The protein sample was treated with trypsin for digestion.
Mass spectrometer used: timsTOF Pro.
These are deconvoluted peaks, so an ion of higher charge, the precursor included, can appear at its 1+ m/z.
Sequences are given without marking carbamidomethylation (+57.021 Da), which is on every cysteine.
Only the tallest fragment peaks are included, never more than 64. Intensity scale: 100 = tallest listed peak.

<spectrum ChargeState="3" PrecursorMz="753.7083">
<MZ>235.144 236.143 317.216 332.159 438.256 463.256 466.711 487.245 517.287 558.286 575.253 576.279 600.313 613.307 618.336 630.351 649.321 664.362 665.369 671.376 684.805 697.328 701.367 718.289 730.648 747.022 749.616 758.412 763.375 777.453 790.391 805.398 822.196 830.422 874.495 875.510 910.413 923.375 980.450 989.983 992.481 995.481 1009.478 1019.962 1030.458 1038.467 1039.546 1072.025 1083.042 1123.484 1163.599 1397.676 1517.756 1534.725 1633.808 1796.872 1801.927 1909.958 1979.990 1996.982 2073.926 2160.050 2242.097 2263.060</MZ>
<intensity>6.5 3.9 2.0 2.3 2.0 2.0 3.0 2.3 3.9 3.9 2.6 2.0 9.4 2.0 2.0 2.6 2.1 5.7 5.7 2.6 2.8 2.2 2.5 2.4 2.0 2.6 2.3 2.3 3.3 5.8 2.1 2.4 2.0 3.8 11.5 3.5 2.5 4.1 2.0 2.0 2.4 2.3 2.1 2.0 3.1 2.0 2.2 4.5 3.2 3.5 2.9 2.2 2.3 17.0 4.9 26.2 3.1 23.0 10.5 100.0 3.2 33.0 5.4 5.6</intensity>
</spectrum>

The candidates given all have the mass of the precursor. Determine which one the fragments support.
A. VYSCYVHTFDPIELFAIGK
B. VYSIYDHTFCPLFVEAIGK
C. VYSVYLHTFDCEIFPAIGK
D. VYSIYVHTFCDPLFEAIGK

Choice D, VYSIYVHTFCDPLFEAIGK.

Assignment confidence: 99%
Identified fragments: 1996.982 y(17); 2160.050 y(18); 1796.872 y(15); 1909.958 y(16); 1534.725 y(13); 874.495 y(8); 235.144 a(2); 777.453 y(7); 664.362 y(6); 1633.808 y(14); 1072.025 y(18)-NH3++; 671.376 PLFEAI internal; 332.159 b(3)-H2O; 1397.676 y(12); 317.216 y(3); 989.983 y(17)-H2O++; 463.256 b(4)